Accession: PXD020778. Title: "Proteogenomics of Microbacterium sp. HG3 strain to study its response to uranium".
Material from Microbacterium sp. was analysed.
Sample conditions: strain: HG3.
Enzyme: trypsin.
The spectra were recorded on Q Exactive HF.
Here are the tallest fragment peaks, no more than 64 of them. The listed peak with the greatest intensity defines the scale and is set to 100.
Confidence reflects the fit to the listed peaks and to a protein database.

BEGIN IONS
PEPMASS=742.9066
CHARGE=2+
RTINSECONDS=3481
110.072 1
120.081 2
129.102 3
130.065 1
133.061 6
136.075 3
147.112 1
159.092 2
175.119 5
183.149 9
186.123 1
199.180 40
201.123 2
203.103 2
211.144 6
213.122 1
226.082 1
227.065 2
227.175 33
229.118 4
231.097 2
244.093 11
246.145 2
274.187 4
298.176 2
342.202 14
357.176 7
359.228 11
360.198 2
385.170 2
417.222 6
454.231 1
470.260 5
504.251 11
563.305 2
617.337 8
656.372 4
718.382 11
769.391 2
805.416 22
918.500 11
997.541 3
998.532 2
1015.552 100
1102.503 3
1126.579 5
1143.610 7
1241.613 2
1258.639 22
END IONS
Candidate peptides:
1) ILDQPLSTLSGGQR: 0.99
Modifications: none; Molecular formula: C63H109N19O22; Calculated monoisotopic mass: 1483.7995 Da; Precursor mass error: -0.5 ppm; Cleavages seen: 11 of 13; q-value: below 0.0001; Neutral mass: 1483.799 Da
What each peak is: {"175.119": "y1", "183.149": "PL-28 internal", "199.180": "a2", "201.123": "LS internal", "211.144": "PL internal", "227.175": "b2", "229.118": "LD internal", "244.093": "DQ internal", "298.176": "PLS internal", "342.202": "b3", "357.176": "LDQ internal", "360.198": "y3", "417.222": "y4", "454.231": "LDQP internal", "470.260": "b4", "504.251": "y5", "563.305": "y11-18^2", "617.337": "y6", "718.382": "y7", "805.416": "y8", "918.500": "y9", "997.541": "y10-18", "998.532": "y10-17", "1015.552": "y10", "1126.579": "y11-17", "1143.610": "y11", "1241.613": "y12-17", "1258.639": "y12"}